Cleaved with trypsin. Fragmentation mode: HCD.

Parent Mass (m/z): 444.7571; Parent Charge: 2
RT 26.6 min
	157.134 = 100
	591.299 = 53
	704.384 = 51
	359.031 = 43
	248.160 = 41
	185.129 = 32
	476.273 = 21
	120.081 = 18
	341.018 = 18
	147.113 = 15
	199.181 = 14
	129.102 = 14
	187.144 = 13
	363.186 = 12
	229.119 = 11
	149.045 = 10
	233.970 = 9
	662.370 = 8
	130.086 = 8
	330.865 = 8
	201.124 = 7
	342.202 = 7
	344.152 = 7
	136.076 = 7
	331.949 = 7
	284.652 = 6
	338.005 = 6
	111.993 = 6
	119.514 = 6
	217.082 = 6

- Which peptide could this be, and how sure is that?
  * ALIDIDTK 99%

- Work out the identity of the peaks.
  147.113 [y1], 248.160 [y2], 363.186 [y3], 476.273 [y4], 591.299 [y5], 704.384 [y6], 185.129 [b2], 129.102 [y1-H2O], 130.086 [y1-NH3], 157.134 [a2], 201.124 [int ID-CO], 217.082 [int DT], 229.119 [int ID], 342.202 [int LID]

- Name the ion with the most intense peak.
  m/z 157.134 represents a2, namely the first 2 residues (AL), charge 1+, minus CO.

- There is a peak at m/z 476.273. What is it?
  m/z: 476.273 | Ion: y4 | Description: the last 4 residues (IDTK), charge 1+

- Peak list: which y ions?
  y1, y2, y3, y4, y5 and y6.